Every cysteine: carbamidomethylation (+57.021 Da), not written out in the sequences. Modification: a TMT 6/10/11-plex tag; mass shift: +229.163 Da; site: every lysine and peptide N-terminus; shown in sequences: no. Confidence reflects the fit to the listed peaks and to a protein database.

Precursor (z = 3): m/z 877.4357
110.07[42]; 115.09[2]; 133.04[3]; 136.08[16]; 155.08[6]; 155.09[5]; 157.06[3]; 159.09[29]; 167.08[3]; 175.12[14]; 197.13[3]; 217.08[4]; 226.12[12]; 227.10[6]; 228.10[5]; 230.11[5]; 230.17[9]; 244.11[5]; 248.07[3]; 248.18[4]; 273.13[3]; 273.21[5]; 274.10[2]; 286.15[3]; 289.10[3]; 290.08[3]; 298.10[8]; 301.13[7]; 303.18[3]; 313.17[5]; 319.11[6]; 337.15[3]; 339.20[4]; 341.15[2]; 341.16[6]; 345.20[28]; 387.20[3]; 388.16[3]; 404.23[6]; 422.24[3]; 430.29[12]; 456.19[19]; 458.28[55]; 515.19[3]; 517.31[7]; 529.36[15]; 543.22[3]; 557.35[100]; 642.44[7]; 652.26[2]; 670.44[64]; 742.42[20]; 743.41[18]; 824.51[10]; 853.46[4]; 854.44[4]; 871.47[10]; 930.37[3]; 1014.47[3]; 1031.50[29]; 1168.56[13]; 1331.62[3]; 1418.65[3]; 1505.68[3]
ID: DLVIPGWN[Deamidated]SSYHCQPQ[Deamidated]ITQR
Certainty: 85%
Runners-up: DLVIPGWN[Deamidated]SSYHCQ[Deamidated]PQITQR [10%]
Positional isomers that this scan does not fully resolve.
Molecular formula: C113[13C]4H177N30[15N]O36S
Mass error: +2.1 ppm
Explained intensity: 87%
Protein: Scavenger receptor cysteine-rich domain-containing protein DMBT1 (Dmbt1, Q60997)
Location: 1775-1794
Precursor neutral mass: 2629.285 Da
Assigned peaks (first sequence):
110.07 → imm(H)
133.04 → imm(C(cam))
136.08 → imm(Y)
155.08 → internal-PG
159.09 → imm(W)
175.12 → y1
226.12 → internal-QP
227.10 → internal-PQ[Deamidated]
230.11 → internal-TQ
230.17 → intact tag
244.11 → internal-GW
273.13 → internal-YH-CO
286.15 → y2-NH3
289.10 → internal-CQ
298.10 → internal-HC
301.13 → internal-YH
303.18 → y2
341.16 → internal-PGW
345.20 → b1
387.20 → y3-NH3
388.16 → internal-SYH
404.23 → y3
430.29 → a2
456.19 → internal-PGWN[Deamidated]
458.28 → b2
515.19 → internal-CQPQ[Deamidated]
517.31 → y4
529.36 → a3
543.22 → internal-PGWN[Deamidated]S
557.35 → b3
642.44 → a4
670.44 → b4
743.41 → y6
824.51 → b6
853.46 → y7-H2O
854.44 → y7-NH3
871.47 → y7
1014.47 → y8-NH3
1031.50 → y8
1168.56 → y9
1331.62 → y10
1418.65 → y11
1505.68 → y12

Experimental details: The sample material stems from Mus musculus. Sample details: strain: C57BL/6J; material: pancreatic islets.